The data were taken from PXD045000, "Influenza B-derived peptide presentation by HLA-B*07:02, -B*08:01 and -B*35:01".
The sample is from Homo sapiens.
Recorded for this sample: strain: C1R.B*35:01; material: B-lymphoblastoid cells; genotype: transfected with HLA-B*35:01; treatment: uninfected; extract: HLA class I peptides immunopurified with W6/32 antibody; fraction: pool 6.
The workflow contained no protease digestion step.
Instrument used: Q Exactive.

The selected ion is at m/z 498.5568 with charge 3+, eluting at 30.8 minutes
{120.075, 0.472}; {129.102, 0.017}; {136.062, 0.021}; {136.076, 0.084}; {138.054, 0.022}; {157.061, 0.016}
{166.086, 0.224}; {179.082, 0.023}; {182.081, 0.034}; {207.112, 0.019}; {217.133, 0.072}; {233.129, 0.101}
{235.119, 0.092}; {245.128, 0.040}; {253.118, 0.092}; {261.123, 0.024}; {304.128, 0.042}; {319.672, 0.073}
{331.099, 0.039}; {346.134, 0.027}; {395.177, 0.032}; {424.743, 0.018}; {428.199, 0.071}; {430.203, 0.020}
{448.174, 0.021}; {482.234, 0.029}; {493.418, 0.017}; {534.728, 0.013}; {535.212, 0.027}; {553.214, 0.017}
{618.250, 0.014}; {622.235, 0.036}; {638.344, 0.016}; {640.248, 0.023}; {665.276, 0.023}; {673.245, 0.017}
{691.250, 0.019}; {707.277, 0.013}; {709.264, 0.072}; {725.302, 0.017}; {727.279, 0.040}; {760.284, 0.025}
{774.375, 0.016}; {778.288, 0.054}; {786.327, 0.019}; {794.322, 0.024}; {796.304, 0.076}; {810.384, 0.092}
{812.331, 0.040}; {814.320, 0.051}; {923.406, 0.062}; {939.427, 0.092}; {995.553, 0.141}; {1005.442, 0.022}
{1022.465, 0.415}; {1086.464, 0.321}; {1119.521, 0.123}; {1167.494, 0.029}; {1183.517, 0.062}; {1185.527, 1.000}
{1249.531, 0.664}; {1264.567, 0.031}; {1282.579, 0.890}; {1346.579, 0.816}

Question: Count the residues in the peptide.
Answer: Residue count: 12.

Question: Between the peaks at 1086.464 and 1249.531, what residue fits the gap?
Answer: The observed gap, 163.067, agrees with the residue mass of tyrosine (Y), 163.063.

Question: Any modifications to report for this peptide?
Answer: Yes, modified as follows: oxidation on M4.

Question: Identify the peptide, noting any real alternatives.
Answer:
1. FPYM(+15.99)EGDRGSRY	99%

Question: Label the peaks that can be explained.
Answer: imm(Y) 136.076, y1 182.081, a2 217.133, b2 245.128, y5++ 319.672, y4 482.234, y9-H2O++ 534.728, y11-NH3++ 665.276, y7 810.384, y8 939.427, b9-CH4SO 1005.442, y9-CH4SO 1022.465, y9 1086.464, y10-CH4SO 1185.527, y10 1249.531, y11-CH4SO 1282.579, y11 1346.579

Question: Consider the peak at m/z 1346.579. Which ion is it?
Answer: m/z 1346.579, ion y11, the last 11 residues (PYMEGDRGSRY), charge 1+.

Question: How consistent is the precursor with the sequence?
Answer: Theory gives m/z 498.5541; the error is then +5.4 ppm.